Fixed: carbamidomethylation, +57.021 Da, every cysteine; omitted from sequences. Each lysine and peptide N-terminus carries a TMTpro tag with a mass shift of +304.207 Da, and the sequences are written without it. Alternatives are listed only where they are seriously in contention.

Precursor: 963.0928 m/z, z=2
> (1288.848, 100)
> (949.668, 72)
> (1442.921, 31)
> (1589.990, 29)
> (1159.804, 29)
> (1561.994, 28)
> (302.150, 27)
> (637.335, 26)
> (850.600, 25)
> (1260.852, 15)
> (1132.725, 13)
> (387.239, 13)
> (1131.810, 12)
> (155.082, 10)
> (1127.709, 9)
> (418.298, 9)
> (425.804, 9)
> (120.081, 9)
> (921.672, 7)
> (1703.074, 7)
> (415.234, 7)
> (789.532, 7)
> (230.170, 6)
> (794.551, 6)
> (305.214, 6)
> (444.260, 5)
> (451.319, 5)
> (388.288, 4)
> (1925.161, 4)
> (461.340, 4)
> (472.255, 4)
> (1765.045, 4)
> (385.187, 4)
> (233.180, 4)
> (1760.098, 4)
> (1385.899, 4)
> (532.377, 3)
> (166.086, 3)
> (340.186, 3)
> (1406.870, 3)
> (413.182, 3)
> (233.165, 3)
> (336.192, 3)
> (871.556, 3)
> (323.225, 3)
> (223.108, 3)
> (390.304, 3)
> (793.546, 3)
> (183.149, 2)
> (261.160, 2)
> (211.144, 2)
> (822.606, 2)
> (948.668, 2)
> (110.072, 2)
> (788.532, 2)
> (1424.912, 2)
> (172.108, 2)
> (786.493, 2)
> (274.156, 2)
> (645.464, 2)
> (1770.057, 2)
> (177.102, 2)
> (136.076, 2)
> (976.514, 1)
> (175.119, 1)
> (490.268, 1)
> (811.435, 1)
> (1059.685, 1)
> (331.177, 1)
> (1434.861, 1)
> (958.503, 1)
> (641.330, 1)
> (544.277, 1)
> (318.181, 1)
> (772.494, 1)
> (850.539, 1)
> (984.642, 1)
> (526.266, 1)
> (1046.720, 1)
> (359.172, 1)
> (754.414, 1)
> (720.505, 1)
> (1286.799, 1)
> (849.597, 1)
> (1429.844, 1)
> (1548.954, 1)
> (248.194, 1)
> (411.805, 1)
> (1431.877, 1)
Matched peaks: y1+ +F at 166.086 | y2+ +G at 223.108 | y3+ +L at 336.192 | y6+ +PGF at 637.335 | y9+ +PLE at 976.514 | b1+ +L at 418.298 | b2+ +K at 850.600 | b3+ +V at 949.668 | b4+ +P at 1046.720 | b5+ +L at 1159.804 | b6+ +E at 1288.848 | b7+ +P at 1385.899 | b8+ +G at 1442.921 | b9+ +F at 1589.990 | b10+ +L at 1703.074 | b11+ +G at 1760.098 | y3-H2O+ at 318.181 | y9-H2O+ at 958.503 | b8-H2O+ at 1424.912 | b9-H2O++ at 786.493 | a1+ at 390.304 | a2+ at 822.606 | a3+ at 921.672 | a5+ at 1131.810 | a6+ at 1260.852 | a9+ at 1561.994 | int. PG at 155.082 | int. PL-CO at 183.149 | int. PL at 211.144 | int. FL-CO at 233.165 | int. FL at 261.160 | int. PGF at 302.150 | int. PLE at 340.186 | int. PGFL at 415.234 | int. PGFLG at 472.255 | int. KV at 532.377 | int. PLEPGF at 641.330 | imm. F at 120.081 | tag ion at 305.214
Match: LKVPLEPGFLGF
Est. probability: 99%
Other candidates: none in contention
Precursor error: +1.4 ppm | Intensity explained: 76% | Backbone bonds with an ion: 11 of 11 | From protein: Muscular LMNA-interacting protein isoform X1 (MLIP, A0A9F3QTV9) | Location: 21-32 | Taxon: Python bivittatus | Specificity: one end was not made by the enzyme | Order not shown by the fragments: none

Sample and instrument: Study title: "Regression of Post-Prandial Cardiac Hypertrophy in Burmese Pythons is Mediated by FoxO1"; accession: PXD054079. In terms of species, the sample is from Python bivittatus. Recorded for this sample: material: heart ventricle tissue; mixed: pooled feeding timepoints (TMT multiplex). Proteolysis: trypsin. Acquired on Q Exactive HF-X. Note that fragments of known charge are reported as if singly charged.